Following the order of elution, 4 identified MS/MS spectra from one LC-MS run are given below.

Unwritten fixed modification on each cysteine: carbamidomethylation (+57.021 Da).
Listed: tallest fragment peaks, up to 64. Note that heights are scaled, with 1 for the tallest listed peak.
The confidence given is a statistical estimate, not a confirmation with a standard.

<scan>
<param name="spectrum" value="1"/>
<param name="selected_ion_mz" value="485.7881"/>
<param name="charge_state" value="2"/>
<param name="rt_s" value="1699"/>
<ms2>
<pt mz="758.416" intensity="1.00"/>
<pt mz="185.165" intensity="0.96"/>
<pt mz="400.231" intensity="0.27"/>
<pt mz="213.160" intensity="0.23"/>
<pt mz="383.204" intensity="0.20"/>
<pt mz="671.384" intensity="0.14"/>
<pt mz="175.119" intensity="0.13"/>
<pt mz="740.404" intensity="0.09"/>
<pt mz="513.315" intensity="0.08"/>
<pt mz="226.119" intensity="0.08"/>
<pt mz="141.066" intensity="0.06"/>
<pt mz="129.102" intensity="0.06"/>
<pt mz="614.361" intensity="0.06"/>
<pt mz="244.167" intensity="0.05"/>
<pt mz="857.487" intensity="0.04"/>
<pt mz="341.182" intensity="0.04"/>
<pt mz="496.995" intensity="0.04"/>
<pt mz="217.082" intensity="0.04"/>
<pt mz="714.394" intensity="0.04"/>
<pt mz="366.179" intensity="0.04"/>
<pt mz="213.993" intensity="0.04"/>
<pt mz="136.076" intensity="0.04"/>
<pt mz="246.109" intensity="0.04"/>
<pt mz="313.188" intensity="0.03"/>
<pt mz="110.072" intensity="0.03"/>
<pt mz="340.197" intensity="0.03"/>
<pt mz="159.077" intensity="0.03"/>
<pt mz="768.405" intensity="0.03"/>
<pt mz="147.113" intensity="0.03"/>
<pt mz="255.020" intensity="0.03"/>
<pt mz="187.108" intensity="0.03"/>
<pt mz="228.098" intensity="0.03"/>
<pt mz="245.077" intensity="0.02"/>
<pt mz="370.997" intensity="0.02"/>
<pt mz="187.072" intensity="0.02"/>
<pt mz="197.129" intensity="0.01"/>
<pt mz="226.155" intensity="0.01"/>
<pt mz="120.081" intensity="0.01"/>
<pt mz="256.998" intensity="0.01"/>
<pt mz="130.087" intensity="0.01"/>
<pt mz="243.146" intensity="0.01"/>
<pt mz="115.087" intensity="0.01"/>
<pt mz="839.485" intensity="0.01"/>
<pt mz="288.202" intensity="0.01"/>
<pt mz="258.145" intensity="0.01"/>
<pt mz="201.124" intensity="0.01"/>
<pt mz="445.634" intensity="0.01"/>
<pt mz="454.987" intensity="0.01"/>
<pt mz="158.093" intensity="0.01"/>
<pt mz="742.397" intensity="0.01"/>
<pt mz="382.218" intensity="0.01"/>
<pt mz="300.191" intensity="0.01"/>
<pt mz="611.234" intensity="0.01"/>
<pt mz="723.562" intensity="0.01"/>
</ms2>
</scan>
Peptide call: IVSGTLPQR (confident, 99%)
Ion assignments:
758.416: y7
185.165: a2
400.231: y3
213.160: b2
383.204: y3-NH3
671.384: y6
175.119: y1
740.404: y7-H2O
513.315: y4
226.119: internal PQ
141.066: internal GT-H2O
614.361: y5
857.487: y8
246.109: internal SGT
159.077: internal GT
187.108: internal VS
228.098: internal SGT-H2O
158.093: y1-NH3
382.218: y3-H2O
300.191: b3

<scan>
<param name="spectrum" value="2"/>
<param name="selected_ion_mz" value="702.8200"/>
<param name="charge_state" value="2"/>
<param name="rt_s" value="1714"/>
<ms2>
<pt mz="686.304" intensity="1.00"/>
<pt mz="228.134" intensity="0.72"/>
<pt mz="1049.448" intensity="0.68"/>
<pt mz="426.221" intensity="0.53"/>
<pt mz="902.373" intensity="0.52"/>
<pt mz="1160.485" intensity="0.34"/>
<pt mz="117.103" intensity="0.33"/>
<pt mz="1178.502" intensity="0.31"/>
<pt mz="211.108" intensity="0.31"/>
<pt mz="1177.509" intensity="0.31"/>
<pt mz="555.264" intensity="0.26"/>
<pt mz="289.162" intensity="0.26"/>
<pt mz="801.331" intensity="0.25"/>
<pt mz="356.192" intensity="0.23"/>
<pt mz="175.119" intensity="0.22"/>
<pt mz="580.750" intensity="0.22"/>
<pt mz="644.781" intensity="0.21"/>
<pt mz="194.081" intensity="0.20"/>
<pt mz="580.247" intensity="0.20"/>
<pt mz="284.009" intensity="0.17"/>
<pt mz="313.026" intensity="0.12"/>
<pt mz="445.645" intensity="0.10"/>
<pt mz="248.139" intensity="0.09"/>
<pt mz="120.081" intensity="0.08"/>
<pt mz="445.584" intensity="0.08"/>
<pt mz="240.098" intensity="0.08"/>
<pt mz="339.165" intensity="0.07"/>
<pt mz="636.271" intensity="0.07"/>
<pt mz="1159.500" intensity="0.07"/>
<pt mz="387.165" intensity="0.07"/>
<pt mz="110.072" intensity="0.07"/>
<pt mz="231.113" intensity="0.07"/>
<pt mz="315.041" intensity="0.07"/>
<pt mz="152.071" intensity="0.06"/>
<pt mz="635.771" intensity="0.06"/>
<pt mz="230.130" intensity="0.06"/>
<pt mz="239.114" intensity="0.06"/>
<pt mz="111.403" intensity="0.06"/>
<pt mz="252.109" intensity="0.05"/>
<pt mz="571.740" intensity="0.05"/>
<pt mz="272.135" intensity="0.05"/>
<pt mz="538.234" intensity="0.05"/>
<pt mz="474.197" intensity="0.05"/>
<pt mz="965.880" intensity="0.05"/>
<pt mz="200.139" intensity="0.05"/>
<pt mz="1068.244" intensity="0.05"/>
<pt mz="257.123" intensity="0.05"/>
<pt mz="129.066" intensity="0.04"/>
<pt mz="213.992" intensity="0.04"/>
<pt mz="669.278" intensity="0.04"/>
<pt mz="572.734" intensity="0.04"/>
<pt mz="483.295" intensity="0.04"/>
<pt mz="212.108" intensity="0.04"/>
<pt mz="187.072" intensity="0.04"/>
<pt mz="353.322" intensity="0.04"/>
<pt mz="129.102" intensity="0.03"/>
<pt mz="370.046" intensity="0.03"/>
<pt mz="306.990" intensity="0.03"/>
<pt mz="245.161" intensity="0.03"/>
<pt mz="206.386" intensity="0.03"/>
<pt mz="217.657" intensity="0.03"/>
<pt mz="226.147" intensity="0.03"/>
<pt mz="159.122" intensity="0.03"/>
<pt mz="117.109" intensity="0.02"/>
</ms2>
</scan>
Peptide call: VQQFTDMEHNR (confident, 99%)
Ion assignments:
686.304: y5
228.134: b2
1049.448: y8
426.221: y3
902.373: y7
1160.485: y9-NH3
1178.502: y9 isotope
211.108: b2-NH3
1177.509: y9
555.264: y4
289.162: y2
801.331: y6
356.192: b3
175.119: y1
580.750: y9-NH3^2
580.247: y9-H2O^2
120.081: imm F
339.165: b3-NH3
1159.500: y9-H2O
110.072: imm H
252.109: internal HN
272.135: y2-NH3
538.234: y4-NH3
200.139: a2
257.123: internal QQ
669.278: y5-NH3

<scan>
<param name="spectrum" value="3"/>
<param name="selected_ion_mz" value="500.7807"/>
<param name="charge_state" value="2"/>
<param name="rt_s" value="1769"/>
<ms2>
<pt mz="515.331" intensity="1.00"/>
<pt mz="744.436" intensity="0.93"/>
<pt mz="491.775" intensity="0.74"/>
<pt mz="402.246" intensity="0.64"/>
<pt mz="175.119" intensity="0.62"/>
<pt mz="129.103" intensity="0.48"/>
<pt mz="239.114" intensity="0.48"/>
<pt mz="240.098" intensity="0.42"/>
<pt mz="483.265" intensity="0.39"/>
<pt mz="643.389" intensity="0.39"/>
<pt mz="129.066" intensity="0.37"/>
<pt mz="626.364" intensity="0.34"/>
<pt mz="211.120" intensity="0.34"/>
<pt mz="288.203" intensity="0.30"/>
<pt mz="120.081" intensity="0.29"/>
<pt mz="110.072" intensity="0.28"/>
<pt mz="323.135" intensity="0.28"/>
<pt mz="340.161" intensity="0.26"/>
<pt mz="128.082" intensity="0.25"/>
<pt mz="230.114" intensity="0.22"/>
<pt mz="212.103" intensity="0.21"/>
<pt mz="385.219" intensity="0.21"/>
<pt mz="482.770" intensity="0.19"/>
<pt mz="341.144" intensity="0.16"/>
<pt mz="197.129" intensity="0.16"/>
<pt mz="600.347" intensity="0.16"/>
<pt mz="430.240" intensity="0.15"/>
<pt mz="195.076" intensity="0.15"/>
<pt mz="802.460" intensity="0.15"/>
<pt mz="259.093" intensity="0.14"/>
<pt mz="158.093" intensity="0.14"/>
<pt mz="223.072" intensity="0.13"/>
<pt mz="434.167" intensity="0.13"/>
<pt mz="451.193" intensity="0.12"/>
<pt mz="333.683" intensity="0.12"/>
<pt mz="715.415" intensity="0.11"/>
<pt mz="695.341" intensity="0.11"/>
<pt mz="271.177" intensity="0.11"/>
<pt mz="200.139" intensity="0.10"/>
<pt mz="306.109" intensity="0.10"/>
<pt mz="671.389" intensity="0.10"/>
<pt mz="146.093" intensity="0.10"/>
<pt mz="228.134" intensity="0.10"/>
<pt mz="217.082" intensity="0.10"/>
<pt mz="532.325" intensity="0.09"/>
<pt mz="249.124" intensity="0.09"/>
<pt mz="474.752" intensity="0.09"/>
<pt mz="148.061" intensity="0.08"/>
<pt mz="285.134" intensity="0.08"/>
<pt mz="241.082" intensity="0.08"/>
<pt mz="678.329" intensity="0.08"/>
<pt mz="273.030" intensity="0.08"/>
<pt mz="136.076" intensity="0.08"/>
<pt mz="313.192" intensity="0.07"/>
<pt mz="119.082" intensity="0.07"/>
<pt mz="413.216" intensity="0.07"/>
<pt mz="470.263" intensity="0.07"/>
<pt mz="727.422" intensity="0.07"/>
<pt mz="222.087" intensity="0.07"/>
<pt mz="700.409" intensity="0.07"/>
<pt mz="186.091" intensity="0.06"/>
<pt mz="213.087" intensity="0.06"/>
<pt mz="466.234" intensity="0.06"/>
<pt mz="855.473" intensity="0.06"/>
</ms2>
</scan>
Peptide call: QQTQLNLR (confident, 99%)
Ion assignments:
515.331: y4
744.436: y6
491.775: p-H2O^2
402.246: y3
175.119: y1
239.114: b2-H2O
240.098: b2-NH3
643.389: y5
626.364: y5-NH3
288.203: y2
340.161: b3-H2O
230.114: internal QT
212.103: internal QT-H2O
385.219: y3-NH3
341.144: b3-NH3
158.093: y1-NH3
695.341: b6-H2O
271.177: y2-NH3
200.139: internal LN-CO
228.134: internal LN
855.473: y7-NH3

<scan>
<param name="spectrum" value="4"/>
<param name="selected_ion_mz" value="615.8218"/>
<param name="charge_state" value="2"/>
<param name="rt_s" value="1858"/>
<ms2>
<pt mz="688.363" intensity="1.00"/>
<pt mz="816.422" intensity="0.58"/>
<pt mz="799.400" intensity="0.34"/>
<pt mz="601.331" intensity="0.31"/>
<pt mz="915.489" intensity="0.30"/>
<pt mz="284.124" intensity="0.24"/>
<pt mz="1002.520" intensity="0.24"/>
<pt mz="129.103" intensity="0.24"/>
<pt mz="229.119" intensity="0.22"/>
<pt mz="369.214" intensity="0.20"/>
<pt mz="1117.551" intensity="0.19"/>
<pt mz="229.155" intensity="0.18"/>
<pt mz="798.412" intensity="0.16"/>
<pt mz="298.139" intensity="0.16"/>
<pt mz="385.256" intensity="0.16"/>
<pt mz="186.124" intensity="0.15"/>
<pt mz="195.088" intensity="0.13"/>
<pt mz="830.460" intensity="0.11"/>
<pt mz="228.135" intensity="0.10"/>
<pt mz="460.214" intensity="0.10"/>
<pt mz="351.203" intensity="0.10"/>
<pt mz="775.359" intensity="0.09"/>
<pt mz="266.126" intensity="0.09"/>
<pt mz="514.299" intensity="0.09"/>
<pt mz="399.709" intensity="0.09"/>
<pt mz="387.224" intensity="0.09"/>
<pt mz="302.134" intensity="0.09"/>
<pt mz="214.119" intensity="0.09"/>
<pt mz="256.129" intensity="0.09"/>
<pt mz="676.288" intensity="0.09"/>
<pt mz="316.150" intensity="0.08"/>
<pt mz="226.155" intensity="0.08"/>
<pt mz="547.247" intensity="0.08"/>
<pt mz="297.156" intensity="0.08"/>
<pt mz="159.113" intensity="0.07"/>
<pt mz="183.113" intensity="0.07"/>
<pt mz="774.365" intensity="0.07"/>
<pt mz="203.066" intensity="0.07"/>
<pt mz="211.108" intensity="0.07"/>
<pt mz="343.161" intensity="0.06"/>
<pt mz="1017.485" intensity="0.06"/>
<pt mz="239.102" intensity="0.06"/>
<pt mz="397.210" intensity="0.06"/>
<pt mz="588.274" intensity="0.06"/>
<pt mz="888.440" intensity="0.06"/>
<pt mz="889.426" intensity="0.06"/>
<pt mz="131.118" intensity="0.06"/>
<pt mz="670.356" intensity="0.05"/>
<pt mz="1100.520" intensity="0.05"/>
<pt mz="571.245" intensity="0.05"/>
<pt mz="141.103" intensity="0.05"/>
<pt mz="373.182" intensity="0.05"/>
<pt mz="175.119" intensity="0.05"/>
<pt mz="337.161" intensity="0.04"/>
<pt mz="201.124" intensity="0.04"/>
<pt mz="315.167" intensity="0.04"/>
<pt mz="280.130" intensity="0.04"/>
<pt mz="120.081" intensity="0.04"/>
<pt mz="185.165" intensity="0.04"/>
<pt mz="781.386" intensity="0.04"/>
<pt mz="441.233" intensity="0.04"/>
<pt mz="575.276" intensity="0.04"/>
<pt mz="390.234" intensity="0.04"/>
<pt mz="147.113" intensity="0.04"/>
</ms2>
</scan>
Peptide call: LN[+0.9840]SVQSSERPL (confident, 99%)
Ion assignments:
688.363: y6
816.422: y7
799.400: y7-NH3
601.331: y5
915.489: y8
284.124: internal N[+0.9840]SV-H2O
1002.520: y9
229.119: b2
1117.551: y10
229.155: y2
798.412: y7-H2O
298.139: b3-H2O
385.256: y3
228.135: internal VQ
460.214: internal SSER
514.299: y4
399.709: y7-H2O^2
302.134: internal N[+0.9840]SV
316.150: b3
297.156: internal SVQ-H2O
203.066: internal N[+0.9840]S
211.108: b2-H2O
397.210: b4-H2O
670.356: y6-H2O
1100.520: y10-NH3
373.182: internal SER
201.124: a2
315.167: internal SVQ

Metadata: Sample species: Homo sapiens. Peptide fragmentation: HCD.